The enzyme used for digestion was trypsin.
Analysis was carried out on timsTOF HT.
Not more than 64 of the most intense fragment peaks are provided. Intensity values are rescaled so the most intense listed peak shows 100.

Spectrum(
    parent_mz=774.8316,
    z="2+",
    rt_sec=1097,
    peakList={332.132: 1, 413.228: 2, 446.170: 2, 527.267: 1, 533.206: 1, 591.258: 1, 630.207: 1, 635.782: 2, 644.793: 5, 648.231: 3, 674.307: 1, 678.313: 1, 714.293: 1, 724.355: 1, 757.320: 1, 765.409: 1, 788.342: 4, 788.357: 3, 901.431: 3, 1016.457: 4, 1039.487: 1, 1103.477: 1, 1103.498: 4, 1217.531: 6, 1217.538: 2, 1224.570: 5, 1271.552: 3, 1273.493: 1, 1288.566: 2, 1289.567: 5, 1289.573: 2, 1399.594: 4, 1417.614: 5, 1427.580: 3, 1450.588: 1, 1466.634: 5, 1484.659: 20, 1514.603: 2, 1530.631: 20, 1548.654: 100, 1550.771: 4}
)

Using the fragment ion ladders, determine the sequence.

With a charge of 2+, the precursor at m/z 774.8316 amounts to 1547.649 Da as a neutral molecule.

y-ion series, C-terminus onward, starting at 19.018 (water plus a proton):
y? 413.228: +394.210 = a gap, left open
y? 527.267: +114.039 = N
y? 674.307: +147.040 = M(+15.99)
y? 788.342: +114.035 = N
y? 901.431: +113.089 = L/I
y? 1016.457: +115.026 = perhaps D
y? 1103.498: +87.041 = S
y? 1217.531: +114.033 = N
y? 1288.566: +71.035 = A
y? 1417.614: +129.048 = E
Last y ion to MH+: 131.04 = M

b ions in order from the N-terminus, measured from a proton (1.007):
b? 332.132: +331.125 = a gap, left open
b? 446.170: +114.038 = N
b? 533.206: +87.036 = S
b? 648.231: +115.025 = perhaps D
b? 1273.493: +625.262 = a gap, left open
Taking water and the last b ion from MH+ leaves 257.15 = a gap that fits E + K, or R + T (order open)

From b 1273.493, y 413.228 and the neutral mass: 137.06 = H

From these steps alone: MEANS<gap 115.025>LNM[Oxidation]NH<gap 257.15>. I and L are not distinguished.

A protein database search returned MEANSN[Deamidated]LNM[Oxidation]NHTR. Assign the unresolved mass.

Gap 115.025 -> N[Deamidated] (115.027)
Gap 257.15 -> TR (257.149)
Total: 1547.646 Da calculated, 1547.649 Da from the precursor.

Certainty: 99%
Identified fragments: y3 at 413.228 | y4 at 527.267 | y5 at 674.307 | y6 at 788.342 | y7 at 901.431 | y8 at 1016.457 | y9 at 1103.498 | y10 at 1217.531 | y11 at 1288.566 | y11^2+ at 644.793 | y12 at 1417.614 | b3 at 332.132 | b4 at 446.170 | b5 at 533.206 | b6 at 648.231 | b11 at 1273.493 | y9-CH4SO at 1039.487 | y11-CH4SO at 1224.570 | y11-NH3 at 1271.552 | y11-H2O^2+ at 635.782 | y12-H2O at 1399.594 | b6-H2O at 630.207 | p at 1548.654 | y11 13C at 1289.573